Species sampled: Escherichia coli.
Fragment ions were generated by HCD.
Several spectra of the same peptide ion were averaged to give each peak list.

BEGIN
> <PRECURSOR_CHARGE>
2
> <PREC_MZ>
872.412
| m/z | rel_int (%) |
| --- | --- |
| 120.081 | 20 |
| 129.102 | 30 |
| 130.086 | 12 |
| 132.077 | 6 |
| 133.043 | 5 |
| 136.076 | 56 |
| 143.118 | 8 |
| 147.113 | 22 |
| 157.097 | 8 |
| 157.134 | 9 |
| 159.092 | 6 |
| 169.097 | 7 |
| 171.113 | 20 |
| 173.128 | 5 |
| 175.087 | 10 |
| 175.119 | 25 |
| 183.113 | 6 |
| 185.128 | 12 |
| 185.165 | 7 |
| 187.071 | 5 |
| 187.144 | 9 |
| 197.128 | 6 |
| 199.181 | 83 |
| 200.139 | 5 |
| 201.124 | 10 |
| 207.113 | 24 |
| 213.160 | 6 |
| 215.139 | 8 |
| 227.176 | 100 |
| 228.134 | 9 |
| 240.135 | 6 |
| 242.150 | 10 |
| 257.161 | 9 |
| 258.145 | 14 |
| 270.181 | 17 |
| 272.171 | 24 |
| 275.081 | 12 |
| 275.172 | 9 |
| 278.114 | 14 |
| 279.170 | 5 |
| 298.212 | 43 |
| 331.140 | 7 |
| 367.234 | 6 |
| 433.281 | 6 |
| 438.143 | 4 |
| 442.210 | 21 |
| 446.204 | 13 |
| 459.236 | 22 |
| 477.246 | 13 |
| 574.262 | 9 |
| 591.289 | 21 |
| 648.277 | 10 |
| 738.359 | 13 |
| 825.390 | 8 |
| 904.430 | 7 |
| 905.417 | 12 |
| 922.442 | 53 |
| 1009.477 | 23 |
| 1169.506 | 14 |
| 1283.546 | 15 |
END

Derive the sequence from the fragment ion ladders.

Precursor at m/z 872.412 and 2+, hence neutral mass 1742.809 Da.

y ions, from the C-terminus, starting at water plus a proton (19.018):
y1 147.113: +128.095 = K
y? 477.246: +330.133 = a gap, not read here
y? 591.289: +114.043 = N
y? 738.359: +147.070 = F
y? 825.390: +87.031 = S
y? 922.442: +97.052 = P
y? 1009.477: +87.035 = S
y? 1169.506: +160.029 = a gap (could be C + G, in either order)
y? 1283.546: +114.040 = N
What remains between the final y ion and the whole peptide (MH+)? 460.27 = a gap, not read here

b ions read from the N-terminal end; the starting point is a proton (1.007):
b2 227.176: +226.169 = tentatively L/I + L/I
b3 298.212: +71.036 = A

The complement of y 1283.546 lies 163.07 from b 298.212: Y

That gives [gap 226.169]AYN[gap 160.029]SPSFN[gap 330.133]K; these steps do not settle the rest.

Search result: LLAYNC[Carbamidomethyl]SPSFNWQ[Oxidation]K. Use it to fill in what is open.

226.169 Da is LL, whose residues add up to 226.168.
160.029 Da is C[Carbamidomethyl], whose residues add up to 160.031.
330.133 Da is WQ[Oxidation], whose residues add up to 330.133.
The peptide's calculated mass is 1742.809 Da.

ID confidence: very strong, 99%
Marked peaks:
mz,ion
147.113,y1
477.246,y3
591.289,y4
738.359,y5
825.390,y6
922.442,y7
1009.477,y8
1169.506,y9
1283.546,y10
227.176,b2
298.212,b3
129.102,y1-H2O
130.086,y1-NH3
459.236,y3-H2O
574.262,y4-NH3
904.430,y7-H2O
905.417,y7-NH3
199.181,a2
157.134,internal LA-CO
185.128,internal LA
275.081,internal NC[Carbamidomethyl]
278.114,internal YN
331.140,internal WQ[Oxidation]
438.143,internal YNC[Carbamidomethyl]
446.204,internal PSFN
120.081,F immonium
133.043,C(cam) immonium
136.076,Y immonium
159.092,W immonium